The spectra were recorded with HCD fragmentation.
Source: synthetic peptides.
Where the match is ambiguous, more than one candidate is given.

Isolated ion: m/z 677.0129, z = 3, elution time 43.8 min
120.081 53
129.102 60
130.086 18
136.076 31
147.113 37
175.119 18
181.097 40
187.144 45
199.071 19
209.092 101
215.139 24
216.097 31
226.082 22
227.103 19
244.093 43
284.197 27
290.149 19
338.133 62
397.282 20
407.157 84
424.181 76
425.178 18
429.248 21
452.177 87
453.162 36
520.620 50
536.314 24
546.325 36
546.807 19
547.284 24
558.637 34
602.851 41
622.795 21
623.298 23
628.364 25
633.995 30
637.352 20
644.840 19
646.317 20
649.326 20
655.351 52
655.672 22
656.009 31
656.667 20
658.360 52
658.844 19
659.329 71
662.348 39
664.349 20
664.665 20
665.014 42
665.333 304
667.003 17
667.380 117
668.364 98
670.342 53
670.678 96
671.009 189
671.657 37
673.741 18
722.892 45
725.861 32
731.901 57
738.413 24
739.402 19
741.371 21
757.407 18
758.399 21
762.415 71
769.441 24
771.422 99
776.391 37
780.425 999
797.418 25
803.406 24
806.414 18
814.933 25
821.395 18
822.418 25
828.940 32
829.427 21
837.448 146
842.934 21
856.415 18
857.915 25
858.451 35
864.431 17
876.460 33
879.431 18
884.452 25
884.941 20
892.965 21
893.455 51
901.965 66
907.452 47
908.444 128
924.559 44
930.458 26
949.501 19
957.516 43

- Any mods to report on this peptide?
  No, nothing to report.

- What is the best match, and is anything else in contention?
  EPENPEELTIQDFRLAK [very high]

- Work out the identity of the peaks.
  * 780.425 = y13(2+)
* 671.009 = precursor-H2O(3+)
* 837.448 = y14(2+)
* 667.380 = y11(2+)
* 209.092 = b2-H2O
* 771.422 = y13-H2O(2+)
* 452.177 = b4-H2O
* 901.965 = y15(2+)
* 338.133 = b3-H2O
* 129.102 = y1-H2O
* 731.901 = y12(2+)
* 120.081 = Imm-F
* 893.455 = y15-NH3(2+)
* 722.892 = y12-H2O(2+)
* 187.144 = internal LT-CO
* 244.093 = internal EN
* 602.851 = y10(2+)
* 147.113 = y1
* 453.162 = b4-NH3
* 558.637 = y14(3+)
* 828.940 = y14-NH3(2+)
* 216.097 = internal EN-CO
* 633.995 = y16(3+)
* 215.139 = internal LT
* 226.082 = internal EN-H2O
* 892.965 = y15-H2O(2+)
* 227.103 = b2
* 130.086 = y1-NH3